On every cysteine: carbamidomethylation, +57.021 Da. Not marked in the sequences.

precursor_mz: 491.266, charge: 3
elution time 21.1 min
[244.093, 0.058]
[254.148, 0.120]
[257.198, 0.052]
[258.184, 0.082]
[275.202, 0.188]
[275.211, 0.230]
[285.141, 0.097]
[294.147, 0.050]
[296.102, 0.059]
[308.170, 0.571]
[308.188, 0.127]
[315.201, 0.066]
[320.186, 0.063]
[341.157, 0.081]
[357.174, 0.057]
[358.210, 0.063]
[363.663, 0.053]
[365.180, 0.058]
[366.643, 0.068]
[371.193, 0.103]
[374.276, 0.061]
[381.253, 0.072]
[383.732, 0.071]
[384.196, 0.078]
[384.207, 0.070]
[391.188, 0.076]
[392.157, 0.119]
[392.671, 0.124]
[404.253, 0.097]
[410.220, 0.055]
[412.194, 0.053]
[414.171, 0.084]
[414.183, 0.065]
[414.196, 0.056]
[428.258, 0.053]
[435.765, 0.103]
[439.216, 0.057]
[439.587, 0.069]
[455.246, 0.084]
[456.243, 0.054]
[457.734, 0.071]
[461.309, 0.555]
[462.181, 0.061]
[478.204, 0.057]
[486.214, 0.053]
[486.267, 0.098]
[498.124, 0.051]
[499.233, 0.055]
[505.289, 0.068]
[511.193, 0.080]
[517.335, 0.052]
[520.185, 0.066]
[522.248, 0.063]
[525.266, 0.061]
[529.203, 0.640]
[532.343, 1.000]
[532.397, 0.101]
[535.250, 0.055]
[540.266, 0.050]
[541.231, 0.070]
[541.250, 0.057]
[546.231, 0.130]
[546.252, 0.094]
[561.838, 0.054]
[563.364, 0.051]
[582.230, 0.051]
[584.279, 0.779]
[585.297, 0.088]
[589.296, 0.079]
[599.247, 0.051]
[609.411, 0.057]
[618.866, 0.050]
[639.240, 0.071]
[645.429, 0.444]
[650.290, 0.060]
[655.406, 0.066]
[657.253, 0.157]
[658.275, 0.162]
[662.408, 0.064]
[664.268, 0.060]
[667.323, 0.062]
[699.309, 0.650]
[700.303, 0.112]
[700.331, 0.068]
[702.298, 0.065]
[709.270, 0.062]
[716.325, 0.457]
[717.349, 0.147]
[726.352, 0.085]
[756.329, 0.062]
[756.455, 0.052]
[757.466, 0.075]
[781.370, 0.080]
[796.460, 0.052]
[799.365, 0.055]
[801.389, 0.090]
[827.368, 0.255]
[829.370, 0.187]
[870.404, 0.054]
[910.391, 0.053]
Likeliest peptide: AVHFEDQLASVKK
Estimated confidence: very strong
Also possible: none
Share of listed intensity explained: 47%; Bond coverage: 9 of 12; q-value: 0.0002; From protein: Isocitrate lyase (aceA, P0A9G6); Measured neutral mass: 1470.776 Da; Cleavage: one end was not made by the enzyme
Fragment assignments: 532.343 -> y5, 584.279 -> b5, 699.309 -> b6, 529.203 -> internal-HFED, 308.170 -> b3, 461.309 -> y4, 645.429 -> y6, 827.368 -> b7, 275.211 -> y2, 455.246 -> b4, 258.184 -> y2-NH3, 341.157 -> b6-H2O^2, 315.201 -> internal-SVK, 414.183 -> b7^2, 374.276 -> y3, 244.093 -> internal-DQ, 357.174 -> internal-DQL, 541.250 -> b10-NH3^2, 257.198 -> y2-H2O, 756.455 -> y7-NH3

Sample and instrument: Organisms in this study: Saccharomyces cerevisiae and Escherichia coli str. K-12 substr. W3110. Experimental condition: extract: newly synthesised protein eluate (amino acid-blocked streptavidin beads). Cleavage enzyme: trypsin. These spectra were measured on Bruker Daltonics timsTOF series.